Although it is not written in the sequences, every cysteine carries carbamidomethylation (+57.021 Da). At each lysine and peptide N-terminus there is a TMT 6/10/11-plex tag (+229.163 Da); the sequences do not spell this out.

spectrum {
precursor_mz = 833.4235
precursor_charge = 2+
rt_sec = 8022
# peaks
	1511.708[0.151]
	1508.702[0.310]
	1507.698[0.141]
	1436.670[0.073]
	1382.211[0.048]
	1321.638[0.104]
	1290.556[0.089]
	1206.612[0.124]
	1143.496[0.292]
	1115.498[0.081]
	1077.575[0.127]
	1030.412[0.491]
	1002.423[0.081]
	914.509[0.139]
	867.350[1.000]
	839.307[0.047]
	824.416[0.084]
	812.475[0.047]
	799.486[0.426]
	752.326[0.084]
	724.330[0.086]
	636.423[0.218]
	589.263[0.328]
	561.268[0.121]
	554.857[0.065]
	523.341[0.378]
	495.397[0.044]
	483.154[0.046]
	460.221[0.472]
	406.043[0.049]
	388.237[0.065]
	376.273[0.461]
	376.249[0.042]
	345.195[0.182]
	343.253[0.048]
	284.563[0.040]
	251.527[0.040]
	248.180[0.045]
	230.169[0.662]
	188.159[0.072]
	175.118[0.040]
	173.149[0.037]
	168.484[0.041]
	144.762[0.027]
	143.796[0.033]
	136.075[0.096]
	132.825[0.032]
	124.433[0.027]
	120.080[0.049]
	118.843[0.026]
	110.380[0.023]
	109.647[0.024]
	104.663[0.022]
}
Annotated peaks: imm. F 120.080, imm. Y 136.075, intact tag 230.169, b1 345.195, y1 376.273, b2 460.221, y2 523.341, a3 561.268, b3 589.263, y3 636.423, a4 724.330, b4 752.326, y4 799.486, precursor-H2O^2+ 824.416, b5 867.350, y5 914.509, a6 1002.423, b6 1030.412, y6 1077.575, a7 1115.498, b7 1143.496, y7 1206.612, b8 1290.556, y8 1321.638
Peptide: DDEYDYLFK
Estimated confidence: 0.99
Modified residues: only the fixed ones; Molecular formula: C72[13C]8H114N12[15N]2O24; Precursor error: -0.9 ppm; Bonds covered: 8 of 8; Protein's organism: Felis catus; Observed mass: 1664.832 Da; Residues whose order the peaks leave open: none

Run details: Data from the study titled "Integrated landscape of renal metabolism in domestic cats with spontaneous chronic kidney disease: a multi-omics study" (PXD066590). This sample is of Felis catus origin. Sample conditions: material: kidney cortex. Cleavage enzyme: trypsin. Instrument = Orbitrap Fusion Lumos.